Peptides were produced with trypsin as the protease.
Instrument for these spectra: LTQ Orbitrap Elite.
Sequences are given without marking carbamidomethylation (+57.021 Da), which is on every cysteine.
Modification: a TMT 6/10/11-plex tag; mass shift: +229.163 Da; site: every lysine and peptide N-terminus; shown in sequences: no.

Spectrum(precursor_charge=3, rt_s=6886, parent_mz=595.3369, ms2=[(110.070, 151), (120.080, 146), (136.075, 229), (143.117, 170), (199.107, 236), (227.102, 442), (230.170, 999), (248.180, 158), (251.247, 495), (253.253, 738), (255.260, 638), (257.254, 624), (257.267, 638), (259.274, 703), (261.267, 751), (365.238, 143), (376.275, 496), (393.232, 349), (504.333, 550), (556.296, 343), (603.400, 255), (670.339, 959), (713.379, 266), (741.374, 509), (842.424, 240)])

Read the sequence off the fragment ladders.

The precursor at m/z 595.3369, charge 3+, has a neutral mass of 1782.989 Da.

y ions read from the C-terminal end; the starting point is water plus a proton (19.018):
y1 376.275: +357.257 = K(+229.16)
y2 504.333: +128.058 = Q
y3 603.400: +99.067 = V
From: last y ion; to: whole peptide (MH+); difference: 1180.60 = a stretch that the mass alone does not identify

b series read N-terminus first; origin at a proton (1.007):
b1 393.232: +392.225 = Y with the terminal +229.16
b2 556.296: +163.064 = Y
b3 670.339: +114.043 = N
b4 741.374: +71.035 = A
b5 842.424: +101.050 = T

From b 842.424, y 603.400 and the neutral mass: 339.18 = a stretch that the mass alone does not identify

Combined: YYNAT[gap 339.18]VQK. These steps give only the mass of each gap.

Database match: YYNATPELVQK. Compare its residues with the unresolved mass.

The gap of 339.18 is PEL, calculated 339.179.
The whole peptide comes to 1782.992 Da, against 1782.989 measured.

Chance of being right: 99%
Identified fragments: 230.170 is tag ion | 670.339 is b3 | 504.333 is y2 | 741.374 is b4 | 376.275 is y1 | 393.232 is b1 | 556.296 is b2 | 713.379 is a4 | 603.400 is y3 | 842.424 is b5 | 136.075 is immonium Y | 365.238 is a1